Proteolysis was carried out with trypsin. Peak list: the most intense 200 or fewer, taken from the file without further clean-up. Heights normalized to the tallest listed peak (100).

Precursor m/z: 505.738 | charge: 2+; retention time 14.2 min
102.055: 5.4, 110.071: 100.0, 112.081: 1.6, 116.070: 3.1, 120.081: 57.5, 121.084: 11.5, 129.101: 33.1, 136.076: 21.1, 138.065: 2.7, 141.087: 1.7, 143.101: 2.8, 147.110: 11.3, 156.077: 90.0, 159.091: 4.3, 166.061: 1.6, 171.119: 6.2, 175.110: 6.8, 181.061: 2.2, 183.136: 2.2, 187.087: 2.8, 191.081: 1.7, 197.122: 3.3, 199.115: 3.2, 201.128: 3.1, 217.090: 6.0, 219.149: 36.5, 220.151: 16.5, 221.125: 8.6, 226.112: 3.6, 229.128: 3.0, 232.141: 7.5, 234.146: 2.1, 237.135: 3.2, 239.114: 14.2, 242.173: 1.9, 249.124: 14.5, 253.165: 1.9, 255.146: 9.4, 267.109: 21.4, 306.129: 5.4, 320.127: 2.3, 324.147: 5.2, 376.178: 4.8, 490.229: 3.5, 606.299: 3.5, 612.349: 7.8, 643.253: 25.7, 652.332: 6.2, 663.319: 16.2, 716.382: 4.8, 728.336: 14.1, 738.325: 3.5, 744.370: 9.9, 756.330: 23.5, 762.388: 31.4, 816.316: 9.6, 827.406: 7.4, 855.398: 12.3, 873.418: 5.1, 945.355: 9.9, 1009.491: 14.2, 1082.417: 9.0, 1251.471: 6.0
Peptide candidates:
#1 HEGGFDLVH - 99%
Modified residues: none
Chemical formula: C45H63N13O14
Explained intensity: 55%
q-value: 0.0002
Cleavage: one end was not made by the enzyme
Order taken from the database: F5-D6
Matched peaks:
immonium E: 102.055
immonium H: 110.071
immonium F: 120.081
immonium F isotope: 121.084
y1-H2O: 138.065
y1: 156.077
b4++: 191.081
y2-H2O: 237.135
a2: 239.114
y2: 255.146
b2: 267.109
internal GFD: 320.127
b6: 643.253
a7: 728.336
b7-H2O: 738.325
y7: 744.370
b7: 756.330
a8: 827.406
b8: 855.398
y8: 873.418